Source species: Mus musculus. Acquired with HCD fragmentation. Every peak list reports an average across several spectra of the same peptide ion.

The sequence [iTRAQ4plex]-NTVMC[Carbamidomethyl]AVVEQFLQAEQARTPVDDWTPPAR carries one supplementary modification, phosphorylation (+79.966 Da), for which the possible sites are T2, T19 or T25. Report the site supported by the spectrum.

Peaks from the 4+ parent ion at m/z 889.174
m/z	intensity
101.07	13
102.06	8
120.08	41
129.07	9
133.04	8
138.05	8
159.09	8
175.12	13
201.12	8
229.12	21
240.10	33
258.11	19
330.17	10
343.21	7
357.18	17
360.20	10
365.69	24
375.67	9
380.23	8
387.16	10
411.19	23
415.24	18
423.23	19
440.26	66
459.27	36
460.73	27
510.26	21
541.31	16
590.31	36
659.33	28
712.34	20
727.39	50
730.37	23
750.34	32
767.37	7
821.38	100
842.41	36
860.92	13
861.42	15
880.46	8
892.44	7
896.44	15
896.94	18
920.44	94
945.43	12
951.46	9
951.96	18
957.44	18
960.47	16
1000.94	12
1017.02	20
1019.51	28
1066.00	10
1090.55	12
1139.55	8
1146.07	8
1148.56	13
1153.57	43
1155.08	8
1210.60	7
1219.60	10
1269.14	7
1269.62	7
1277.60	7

site: T19 | peptide: [iTRAQ4plex]-NTVMC[Carbamidomethyl]AVVEQFLQAEQART[Phospho]PVDDWTPPAR. Putting the modification on T19 matches y6 at 727.39, y7 at 842.41 and y10 at 1153.57; putting it on T25 does not. Take b3 at 459.27, b6 at 821.38 and b7 at 920.44: this evidence fits T19 and not T2.

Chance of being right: 99%
Assignments:
| m/z | ion |
|---|---|
| 175.12 | y1 +R |
| 343.21 | y3 +PA |
| 440.26 | y4 +P |
| 541.31 | y5 +T |
| 727.39 | y6 +W |
| 842.41 | y7 +D |
| 957.44 | y8 +D |
| 1153.57 | y10 +PV |
| 945.43 | y16^2 |
| 1066.00 | y18^2 +LQ |
| 1139.55 | y19^2 +F |
| 360.20 | b2 +[iTRAQ4plex]-NT |
| 459.27 | b3 +V |
| 590.31 | b4 +M |
| 750.34 | b5 +C[Carbamidomethyl] |
| 821.38 | b6 +A |
| 920.44 | b7 +V |
| 1019.51 | b8 +V |
| 1148.56 | b9 +E |
| 423.23 | y4-NH3 |
| 860.92 | y15-H3PO4^2 |
| 896.44 | y16-H3PO4^2 |
| 960.47 | y17-H3PO4^2 |
| 1000.94 | y17-NH3^2 |
| 1017.02 | y18-H3PO4^2 |
| 1090.55 | y19-H3PO4^2 |
| 892.44 | a7 |
| 201.12 | int TV |
| 229.12 | int VE |
| 240.10 | int EQ-H2O |
| 258.11 | int EQ |
| 357.18 | int VEQ |
| 101.07 | immonium Q |
| 102.06 | immonium E |
| 120.08 | immonium F |
| 133.04 | immonium C(cam) |
| 159.09 | immonium W |
| 861.42 | y15-H3PO4^2 13C |
| 896.94 | y16-H3PO4^2 13C |